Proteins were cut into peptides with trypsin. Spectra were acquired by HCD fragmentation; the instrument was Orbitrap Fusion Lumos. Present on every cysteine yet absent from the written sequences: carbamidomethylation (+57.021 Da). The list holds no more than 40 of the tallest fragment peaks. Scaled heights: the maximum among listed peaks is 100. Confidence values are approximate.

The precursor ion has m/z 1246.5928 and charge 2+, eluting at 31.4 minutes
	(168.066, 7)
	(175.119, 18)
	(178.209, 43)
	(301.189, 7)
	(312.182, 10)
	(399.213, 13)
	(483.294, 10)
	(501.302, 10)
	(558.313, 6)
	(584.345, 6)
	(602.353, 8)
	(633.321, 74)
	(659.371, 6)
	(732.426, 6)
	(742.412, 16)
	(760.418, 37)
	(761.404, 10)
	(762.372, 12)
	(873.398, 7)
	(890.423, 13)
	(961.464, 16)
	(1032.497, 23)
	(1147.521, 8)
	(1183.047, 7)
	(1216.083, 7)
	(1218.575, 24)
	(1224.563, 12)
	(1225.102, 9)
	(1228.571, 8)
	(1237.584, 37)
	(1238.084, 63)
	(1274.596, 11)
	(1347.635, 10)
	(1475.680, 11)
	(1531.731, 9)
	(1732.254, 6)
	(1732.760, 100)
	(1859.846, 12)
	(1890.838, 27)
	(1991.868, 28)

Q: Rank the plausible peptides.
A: KATTVTGTPCQEWAAQEPHSHR
Estimated probability: 0.99

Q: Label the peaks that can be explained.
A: 1732.76 -> y14, 633.32 -> y5, 1238.08 -> precursor-NH3++, 1237.58 -> precursor-H2O++, 760.42 -> b8, 1991.87 -> y17, 1890.84 -> y16, 1218.58 -> y10, 1032.50 -> y9, 175.12 -> y1, 742.41 -> b8-H2O, 961.46 -> y8, 399.21 -> y3, 890.42 -> y7, 762.37 -> y6, 1859.85 -> b17, 1475.68 -> y12, 1274.60 -> b12, 483.29 -> b5-H2O, 501.30 -> b5, 312.18 -> y2, 1347.64 -> y11, 1531.73 -> b14, 602.35 -> b6, 873.40 -> y7-NH3, 301.19 -> b3, 659.37 -> b7, 732.43 -> a8, 584.35 -> b6-H2O